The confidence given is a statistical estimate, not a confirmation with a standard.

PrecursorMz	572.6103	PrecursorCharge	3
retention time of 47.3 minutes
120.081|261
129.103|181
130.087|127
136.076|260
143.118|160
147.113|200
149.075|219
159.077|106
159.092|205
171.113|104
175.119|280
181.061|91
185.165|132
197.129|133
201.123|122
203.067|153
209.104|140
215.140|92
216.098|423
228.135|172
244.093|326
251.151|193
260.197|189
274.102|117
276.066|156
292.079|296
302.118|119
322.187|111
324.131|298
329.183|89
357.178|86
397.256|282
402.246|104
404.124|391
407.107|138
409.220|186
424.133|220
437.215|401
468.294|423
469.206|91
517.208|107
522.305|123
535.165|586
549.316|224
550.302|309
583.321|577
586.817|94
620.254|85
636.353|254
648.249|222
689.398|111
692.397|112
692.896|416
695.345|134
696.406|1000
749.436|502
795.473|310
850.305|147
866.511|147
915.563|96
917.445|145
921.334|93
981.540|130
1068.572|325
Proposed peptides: {"MC(+57.02)DQISDAVLDAHLK": "99%"}
Mods: carbamidomethylation on C2; Mass error: +4.2 ppm; Cleavages seen: 13 of 14; Measured neutral mass: 1714.809 Da; Residues whose order the peaks leave open: M1-C2
Matched peaks:
147.113: y1 +K
260.197: y2 +L
397.256: y3 +H
468.294: y4 +A
583.321: y5 +D
696.406: y6 +L
795.473: y7 +V
866.511: y8 +A
981.540: y9 +D
1068.572: y10 +S
292.079: b2 +MC(+57.02)
407.107: b3 +D
535.165: b4 +Q
648.249: b5 +I
850.305: b7 +SD
129.103: y1-H2O
130.087: y1-NH3
620.254: a5
274.102: SDA internal
322.187: AHL internal
324.131: DAH internal
329.183: QIS internal
357.178: DQI internal
404.124: C(+57.02)DQ internal
437.215: LDAH internal
517.208: C(+57.02)DQI internal

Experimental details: Cleavage enzyme: trypsin. Fragmentation type: HCD.